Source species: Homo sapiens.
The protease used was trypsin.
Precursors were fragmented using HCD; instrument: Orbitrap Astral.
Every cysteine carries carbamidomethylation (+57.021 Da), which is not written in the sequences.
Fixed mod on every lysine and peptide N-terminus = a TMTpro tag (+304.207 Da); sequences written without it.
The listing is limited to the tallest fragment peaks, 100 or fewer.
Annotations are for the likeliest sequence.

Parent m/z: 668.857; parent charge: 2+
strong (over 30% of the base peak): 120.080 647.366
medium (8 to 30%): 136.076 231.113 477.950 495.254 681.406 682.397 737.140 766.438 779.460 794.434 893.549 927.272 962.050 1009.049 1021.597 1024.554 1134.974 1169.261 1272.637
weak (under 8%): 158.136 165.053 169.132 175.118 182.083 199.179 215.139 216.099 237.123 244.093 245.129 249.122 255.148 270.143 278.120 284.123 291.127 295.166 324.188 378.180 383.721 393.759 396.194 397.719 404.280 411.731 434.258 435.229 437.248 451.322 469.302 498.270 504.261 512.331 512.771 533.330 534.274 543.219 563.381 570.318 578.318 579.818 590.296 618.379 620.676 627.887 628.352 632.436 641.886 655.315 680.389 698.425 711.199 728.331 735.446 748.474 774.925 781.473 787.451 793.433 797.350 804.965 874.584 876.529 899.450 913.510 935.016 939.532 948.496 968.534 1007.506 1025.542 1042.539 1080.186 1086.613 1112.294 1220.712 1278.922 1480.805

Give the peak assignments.
120.080 -> immonium F, 136.076 -> immonium Y, 182.083 -> y1, 295.166 -> y2, 378.180 -> internal-FFT-H2O, 396.194 -> internal-FFT, 404.280 -> b1, 533.330 -> b2, 647.366 -> b3, 766.438 -> a4, 794.434 -> b4, 1024.554 -> b6-H2O, 1025.542 -> b6-NH3, 1042.539 -> b6

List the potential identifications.
VENFFTLY
How sure: very strong

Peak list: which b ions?
b1, b2, b3, b4 and b6.

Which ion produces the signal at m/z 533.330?
The identity of the m/z 533.330 peak is b2: the first 2 residues (VE), charge 1+.